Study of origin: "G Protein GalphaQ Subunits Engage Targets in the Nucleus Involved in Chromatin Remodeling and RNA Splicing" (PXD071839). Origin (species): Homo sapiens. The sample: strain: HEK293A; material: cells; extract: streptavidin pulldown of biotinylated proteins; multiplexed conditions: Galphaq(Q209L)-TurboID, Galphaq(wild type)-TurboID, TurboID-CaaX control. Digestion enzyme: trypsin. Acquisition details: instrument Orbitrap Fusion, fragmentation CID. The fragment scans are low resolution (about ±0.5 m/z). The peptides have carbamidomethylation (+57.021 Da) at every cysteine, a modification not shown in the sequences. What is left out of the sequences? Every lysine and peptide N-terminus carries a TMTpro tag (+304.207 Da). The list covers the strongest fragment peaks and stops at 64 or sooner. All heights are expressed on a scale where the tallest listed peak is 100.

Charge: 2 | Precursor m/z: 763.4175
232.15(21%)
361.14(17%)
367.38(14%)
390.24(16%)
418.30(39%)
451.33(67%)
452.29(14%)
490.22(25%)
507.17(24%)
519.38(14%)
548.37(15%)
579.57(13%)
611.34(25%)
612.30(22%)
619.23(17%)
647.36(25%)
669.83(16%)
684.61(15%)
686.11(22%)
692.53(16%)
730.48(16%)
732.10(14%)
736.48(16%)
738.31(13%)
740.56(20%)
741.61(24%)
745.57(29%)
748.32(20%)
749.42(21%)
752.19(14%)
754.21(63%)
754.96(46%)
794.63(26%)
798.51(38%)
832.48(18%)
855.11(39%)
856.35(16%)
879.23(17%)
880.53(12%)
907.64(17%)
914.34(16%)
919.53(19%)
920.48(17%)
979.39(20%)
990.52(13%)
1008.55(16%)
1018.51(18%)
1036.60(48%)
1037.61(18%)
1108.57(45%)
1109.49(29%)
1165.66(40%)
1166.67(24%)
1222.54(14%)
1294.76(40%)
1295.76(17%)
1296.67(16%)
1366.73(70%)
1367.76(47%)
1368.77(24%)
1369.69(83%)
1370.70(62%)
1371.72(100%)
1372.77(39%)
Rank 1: LTQFLEEEGR, 0.99
Formula: C61[13C]7H109N15[15N]2O22
Calculated mass: 1524.8109 Da
Share of listed intensity explained: 30%
Cleavages seen: 7 of 9
Protein: Coiled-coil domain-containing protein 8 (CCDC8, Q9H0W5)
Position in protein: 41-50
Measured neutral mass: 1524.820 Da
Ion assignments: 232.15 y2; 361.14 y3; 490.22 y4; 619.23 y5; 1108.57 y9; 418.30 b1; 519.38 b2; 647.36 b3; 907.64 b5; 1036.60 b6; 1165.66 b7; 1294.76 b8; 1018.51 b6-H2O; 390.24 a1; 754.21 prec-H2O++; 1037.61 b6 isotope; 1109.49 y9 isotope; 1166.67 b7 isotope; 1295.76 b8 isotope